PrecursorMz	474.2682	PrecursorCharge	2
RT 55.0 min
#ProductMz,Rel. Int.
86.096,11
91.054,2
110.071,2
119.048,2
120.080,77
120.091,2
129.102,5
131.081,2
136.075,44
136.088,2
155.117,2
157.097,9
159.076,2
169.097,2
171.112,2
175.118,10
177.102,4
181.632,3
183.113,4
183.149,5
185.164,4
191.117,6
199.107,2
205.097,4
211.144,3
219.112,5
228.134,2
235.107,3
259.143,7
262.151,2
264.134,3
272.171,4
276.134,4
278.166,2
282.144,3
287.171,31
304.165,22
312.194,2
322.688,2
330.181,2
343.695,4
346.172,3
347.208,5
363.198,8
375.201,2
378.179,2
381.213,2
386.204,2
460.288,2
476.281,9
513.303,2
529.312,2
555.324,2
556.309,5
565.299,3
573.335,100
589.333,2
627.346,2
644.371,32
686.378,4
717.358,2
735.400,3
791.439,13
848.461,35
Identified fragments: immonium L/I 86.096, immonium F 120.080, a2 129.102, b2 157.097, int AP 169.097, y1 175.118, int GF-CO 177.102, int PL-CO 183.149, int FA-CO 191.117, int GF 205.097, int PL 211.144, int FA 219.112, y2 262.151, int GFA 276.134, y5-H2O^2 278.166, y5^2 287.171, b3 304.165, int PLT 312.194, y6^2 322.688, y3-NH3 346.172, a4 347.208, y3 363.198, b4 375.201, y4 476.281, y5-H2O 555.324, y5-NH3 556.309, y5 573.335, y6-NH3 627.346, y6 644.371, y7 791.439, y8 848.461
Hits: {"VGFAPLTSR": "99%"}
Elemental formula: C43H70N12O12; Calculated mass: 946.5236 Da; Precursor error: -1.9 ppm; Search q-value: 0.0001; Cleavage: one end was not made by the enzyme

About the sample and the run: The analysed material came from Arabidopsis thaliana. The sample was digested using trypsin. For these measurements the instrument was Orbitrap Fusion and fragmentation was done by HCD.